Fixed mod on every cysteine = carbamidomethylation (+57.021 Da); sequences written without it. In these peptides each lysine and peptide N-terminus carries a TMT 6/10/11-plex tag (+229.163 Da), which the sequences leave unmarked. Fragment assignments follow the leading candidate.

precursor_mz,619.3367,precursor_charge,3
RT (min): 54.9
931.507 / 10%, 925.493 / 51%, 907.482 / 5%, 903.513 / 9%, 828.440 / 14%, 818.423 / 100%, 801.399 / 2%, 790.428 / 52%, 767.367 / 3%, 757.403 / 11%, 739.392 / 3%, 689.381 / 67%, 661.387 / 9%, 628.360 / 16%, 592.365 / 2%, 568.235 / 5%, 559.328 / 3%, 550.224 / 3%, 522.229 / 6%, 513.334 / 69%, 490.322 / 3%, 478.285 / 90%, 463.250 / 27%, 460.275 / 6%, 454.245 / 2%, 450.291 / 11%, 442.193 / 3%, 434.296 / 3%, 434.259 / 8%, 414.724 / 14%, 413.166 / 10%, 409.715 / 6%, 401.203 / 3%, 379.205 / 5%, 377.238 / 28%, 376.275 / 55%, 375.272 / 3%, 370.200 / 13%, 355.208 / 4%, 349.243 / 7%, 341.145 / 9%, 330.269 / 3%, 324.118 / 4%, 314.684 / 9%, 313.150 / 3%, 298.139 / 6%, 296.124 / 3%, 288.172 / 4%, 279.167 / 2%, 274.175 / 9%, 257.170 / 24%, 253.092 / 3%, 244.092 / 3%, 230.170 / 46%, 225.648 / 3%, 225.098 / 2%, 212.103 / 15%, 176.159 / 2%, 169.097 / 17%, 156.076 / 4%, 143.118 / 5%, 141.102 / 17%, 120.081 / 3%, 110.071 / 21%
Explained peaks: b5 (818.423); b2 (478.285); y2 (513.334); b4 (689.381); y1 (376.275); a5 (790.428); y6 (925.493); intact tag (230.170); b1 (377.238); y6 2+ (463.250); y2 2+ (257.170); H immonium (110.071); internal-PA-CO (141.102); internal-PA (169.097); y3 (628.360); internal-PN (212.103); y5 (828.440); y5 2+ (414.724); y4-H2O 2+ (370.200); a2 (450.291); y4 (757.403); internal-PAED (413.166); b6 (931.507); internal-PNE (341.145); a4 (661.387); y3 2+ (314.684); a6 (903.513); a1 (349.243); internal-PAE (298.139); b2-H2O (460.275); y4 2+ (379.205); y6-H2O (907.482); internal-NE (244.092); internal-PAEDH (550.224); internal-TPNE (442.193); y4-H2O (739.392); internal-TPN (313.150); F immonium (120.081); internal-DH (253.092); b5-NH3 (801.399); internal-DH-CO (225.098); y6-H2O 2+ (454.245)
Likeliest peptide: FTPNEIPAEDHK
Reliability: 0.99
Monoisotopic mass: 1854.9882 Da; Explained intensity: 91%; Bond coverage: 10 of 11; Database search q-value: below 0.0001; From protein: Uncharacterized protein, isoform C (Dmel\CG5756, A1ZB32); Residues: 387-398; Observed mass: 1854.988 Da; Order not shown by the fragments: P3-N4

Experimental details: Origin (species): Drosophila melanogaster. enzyme=trypsin. Note that the data were acquired on Orbitrap Fusion with HCD fragmentation.